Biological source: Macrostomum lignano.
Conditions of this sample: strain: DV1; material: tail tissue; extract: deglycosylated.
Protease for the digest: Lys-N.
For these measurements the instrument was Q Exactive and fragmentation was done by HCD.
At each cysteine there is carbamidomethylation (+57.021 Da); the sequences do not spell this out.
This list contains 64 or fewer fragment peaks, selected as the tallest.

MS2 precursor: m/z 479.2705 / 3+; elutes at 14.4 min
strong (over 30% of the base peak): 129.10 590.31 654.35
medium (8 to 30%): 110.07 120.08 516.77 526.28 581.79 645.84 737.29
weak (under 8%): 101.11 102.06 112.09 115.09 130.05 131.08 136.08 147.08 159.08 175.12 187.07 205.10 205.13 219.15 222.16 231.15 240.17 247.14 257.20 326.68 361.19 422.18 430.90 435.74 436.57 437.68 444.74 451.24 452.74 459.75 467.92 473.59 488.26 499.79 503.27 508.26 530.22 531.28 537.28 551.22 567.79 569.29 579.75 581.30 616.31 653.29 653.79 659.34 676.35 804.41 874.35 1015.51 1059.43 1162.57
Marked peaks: 147.08 -> y1+ +Q; 537.28 -> y4+ +ARY; 459.75 -> y8++; 488.26 -> y9++ +G; 516.77 -> y10++ +G; 590.31 -> y11++ +F; 654.35 -> y12++ +K; 436.57 -> y12+++; 257.20 -> b2+ +KK; 129.10 -> b2++; 231.15 -> b4++ +FG; 130.05 -> y1-NH3+; 676.35 -> y5-NH3+; 804.41 -> y7-NH3+; 451.24 -> y8-NH3++; 1015.51 -> y10-NH3+; 508.26 -> y10-NH3++; 1162.57 -> y11-NH3+; 581.79 -> y11-NH3++; 645.84 -> y12-NH3++; 240.17 -> b2-NH3+; 101.11 -> a1+; 473.59 -> prec-NH3+++; 205.10 -> internal FG; 112.09 -> R-NH3 immonium; 120.08 -> F immonium; 136.08 -> Y immonium
Top candidate: KKFGGPGARARYQ
Estimated probability: 99%
Calculated monoisotopic mass: 1434.7844 Da
Precursor error: +3.7 ppm
Bond coverage: 7 of 12
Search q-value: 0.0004
Observed mass: 1434.790 Da
Order not shown by the fragments: P6-R9, A10-Y12